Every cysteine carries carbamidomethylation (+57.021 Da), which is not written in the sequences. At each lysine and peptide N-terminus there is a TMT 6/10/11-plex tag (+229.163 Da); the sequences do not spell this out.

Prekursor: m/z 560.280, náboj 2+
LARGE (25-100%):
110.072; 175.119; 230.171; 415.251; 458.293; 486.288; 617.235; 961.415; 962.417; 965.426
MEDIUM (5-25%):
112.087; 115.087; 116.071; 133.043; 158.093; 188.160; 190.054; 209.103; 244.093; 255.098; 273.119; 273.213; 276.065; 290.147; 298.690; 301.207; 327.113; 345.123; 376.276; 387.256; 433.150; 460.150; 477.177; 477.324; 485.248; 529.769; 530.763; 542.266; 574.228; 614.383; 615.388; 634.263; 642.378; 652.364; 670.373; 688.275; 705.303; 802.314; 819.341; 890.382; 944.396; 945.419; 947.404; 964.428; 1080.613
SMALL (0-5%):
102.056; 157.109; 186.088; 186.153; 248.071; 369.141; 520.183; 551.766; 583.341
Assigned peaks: 175.119 (y1 +R), 290.147 (y2 +D), 634.263 (y5 +PSC), 705.303 (y6 +A), 819.341 (y7 +N), 301.207 (b1 +A), 415.251 (b2 +N), 486.288 (b3 +A), 583.341 (b4 +P), 670.373 (b5 +S), 157.109 (y1-H2O), 158.093 (y1-NH3), 273.119 (y2-NH3), 433.150 (y3-NH3), 520.183 (y4-NH3), 617.235 (y5-NH3), 688.275 (y6-NH3), 802.314 (y7-NH3), 652.364 (b5-H2O), 273.213 (a1), 387.256 (a2), 458.293 (a3), 642.378 (a5), 551.766 (prec-NH3++), 186.088 (NA internal), 248.071 (SC internal), 276.065 (CD internal), 327.113 (PSC-H2O internal), 345.123 (PSC internal), 460.150 (PSCD internal), 112.087 (imm(R-NH3)), 133.043 (imm(C(cam))), 230.171 (cleaved tag)
Best candidate: ANAPSCDR [high, 90%]
Mods: only the fixed ones; Elemental formula: C41[13C]4H75N14[15N]O16S; Calculated mass: 1118.5341 Da; Matched intensity: 62%; Backbone bonds with an ion: 7 of 7; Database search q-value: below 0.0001; Residues whose order the peaks leave open: none

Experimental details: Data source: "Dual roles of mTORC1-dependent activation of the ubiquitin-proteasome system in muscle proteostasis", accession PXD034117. The sample is from Mus musculus. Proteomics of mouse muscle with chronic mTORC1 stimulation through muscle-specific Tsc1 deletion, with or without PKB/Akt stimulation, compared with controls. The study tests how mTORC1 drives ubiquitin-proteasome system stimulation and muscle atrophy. Experimental condition: material: skeletal muscle. Proteins were cut into peptides with trypsin. For these measurements the instrument was Q Exactive HF.